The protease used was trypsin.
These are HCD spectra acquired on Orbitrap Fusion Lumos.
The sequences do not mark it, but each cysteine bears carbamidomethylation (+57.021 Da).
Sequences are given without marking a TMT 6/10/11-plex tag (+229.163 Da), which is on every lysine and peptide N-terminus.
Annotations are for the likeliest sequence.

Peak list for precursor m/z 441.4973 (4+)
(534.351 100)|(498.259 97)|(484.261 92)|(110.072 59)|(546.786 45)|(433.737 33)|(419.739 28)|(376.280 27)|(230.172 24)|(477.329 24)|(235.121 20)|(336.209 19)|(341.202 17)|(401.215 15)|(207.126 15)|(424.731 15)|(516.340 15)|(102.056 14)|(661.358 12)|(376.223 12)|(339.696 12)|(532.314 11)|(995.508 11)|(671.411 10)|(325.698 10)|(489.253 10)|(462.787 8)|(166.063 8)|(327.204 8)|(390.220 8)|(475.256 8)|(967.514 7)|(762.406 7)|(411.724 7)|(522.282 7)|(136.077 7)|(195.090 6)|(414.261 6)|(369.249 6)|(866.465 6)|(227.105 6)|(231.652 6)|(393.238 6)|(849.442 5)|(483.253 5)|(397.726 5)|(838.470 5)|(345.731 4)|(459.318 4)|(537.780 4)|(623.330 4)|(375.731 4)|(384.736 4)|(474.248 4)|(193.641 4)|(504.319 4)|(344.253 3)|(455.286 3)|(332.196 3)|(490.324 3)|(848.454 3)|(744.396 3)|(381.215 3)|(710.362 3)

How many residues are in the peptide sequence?
11 residues.

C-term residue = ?
Lysine, written K.

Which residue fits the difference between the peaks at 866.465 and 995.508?
Spacing 129.043 -> glutamate (E), residue mass 129.043.

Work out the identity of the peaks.
y1	376.28
y2	477.33
y3	534.35
y4	671.41
y4++	336.21
y5++	384.74
b1++	193.64
b3++	339.70
b4++	390.22
b5	866.47
b5++	433.74
b6	995.51
b6++	498.26
b7++	546.79
y2-H2O	459.32
y3-H2O	516.34
y4-H2O++	327.20
y5-H2O++	375.73
y5-NH3++	376.22
y7-NH3	967.51
y7-NH3++	484.26
b2-NH3	532.31
b3-NH3	661.36
b4-NH3	762.41
b4-H2O++	381.22
b5-H2O	848.45
b5-NH3	849.44
b5-H2O++	424.73
b6-H2O++	489.25
b7-H2O++	537.78
a5	838.47
HG internal	195.09
PH-CO internal	207.13
EP internal	227.11
PH internal	235.12
E immonium	102.06
H immonium	110.07
Y immonium	136.08
whole tag	230.17

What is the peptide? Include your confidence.
RYETSEPHGTK
Probability correct: 99%

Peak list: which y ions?
y1, y2, y3, y4 and y5.

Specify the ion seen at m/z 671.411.
The signal at m/z 671.411 is annotated y4: the last 4 residues (HGTK), charge 1+.